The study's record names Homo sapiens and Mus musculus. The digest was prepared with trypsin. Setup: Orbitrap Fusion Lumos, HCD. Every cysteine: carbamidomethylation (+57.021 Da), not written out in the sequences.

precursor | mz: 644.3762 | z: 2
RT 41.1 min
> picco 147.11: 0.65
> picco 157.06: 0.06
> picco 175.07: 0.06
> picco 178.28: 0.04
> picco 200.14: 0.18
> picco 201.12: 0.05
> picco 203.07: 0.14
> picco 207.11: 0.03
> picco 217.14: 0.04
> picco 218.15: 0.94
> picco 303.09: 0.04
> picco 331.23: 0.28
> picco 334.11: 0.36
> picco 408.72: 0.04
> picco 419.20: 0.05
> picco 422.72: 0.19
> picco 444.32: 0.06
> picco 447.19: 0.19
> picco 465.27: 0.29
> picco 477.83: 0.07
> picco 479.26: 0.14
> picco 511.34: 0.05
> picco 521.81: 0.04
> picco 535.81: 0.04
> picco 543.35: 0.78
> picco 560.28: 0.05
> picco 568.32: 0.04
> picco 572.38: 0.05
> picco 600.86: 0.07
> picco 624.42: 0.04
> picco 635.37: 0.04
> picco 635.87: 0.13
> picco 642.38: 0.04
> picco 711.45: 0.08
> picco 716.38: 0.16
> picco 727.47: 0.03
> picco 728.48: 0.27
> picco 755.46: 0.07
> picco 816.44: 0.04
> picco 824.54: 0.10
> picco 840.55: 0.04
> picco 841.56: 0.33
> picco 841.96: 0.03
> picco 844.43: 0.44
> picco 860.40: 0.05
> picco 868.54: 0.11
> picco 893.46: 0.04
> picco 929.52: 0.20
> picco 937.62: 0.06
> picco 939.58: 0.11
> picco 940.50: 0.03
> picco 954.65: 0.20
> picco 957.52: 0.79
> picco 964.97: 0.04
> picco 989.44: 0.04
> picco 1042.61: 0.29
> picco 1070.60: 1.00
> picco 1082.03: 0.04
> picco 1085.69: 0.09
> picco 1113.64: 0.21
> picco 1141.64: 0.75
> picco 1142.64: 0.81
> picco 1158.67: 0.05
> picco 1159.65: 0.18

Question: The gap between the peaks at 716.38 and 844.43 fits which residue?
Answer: The gap comes to 128.05. The residue that fits is glutamine (Q), residue mass 128.06.

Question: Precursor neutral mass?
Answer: Subtract 1.00728 from the m/z and multiply the result by 2: 1286.738 Da.

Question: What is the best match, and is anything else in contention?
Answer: SDMLIRQLLAK (99%)

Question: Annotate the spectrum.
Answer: 147.11 y1; 175.07 a2; 200.14 y2-H2O; 201.12 y2-NH3; 203.07 b2; 218.15 y2; 331.23 y3; 334.11 b3; 419.20 a4; 422.72 b7^2+; 444.32 y4; 447.19 b4; 477.83 y8^2+; 479.26 b8^2+; 511.34 int(LIRQ); 535.81 b9^2+; 543.35 y9^2+; 560.28 b5; 572.38 y5; 600.86 y10^2+; 635.37 p-H2O^2+; 635.87 p-NH3^2+; 711.45 y6-NH3; 716.38 b6; 728.48 y6; 816.44 a7; 824.54 y7-NH3; 841.56 y7; 844.43 b7; 929.52 a8; 937.62 y8-NH3; 940.50 b8-NH3; 954.65 y8; 957.52 b8; 1042.61 a9; 1070.60 b9; 1085.69 y9; 1113.64 a10; 1141.64 b10; 1142.64 b10 13C

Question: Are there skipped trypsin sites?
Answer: 1, on the C-terminal side of R6.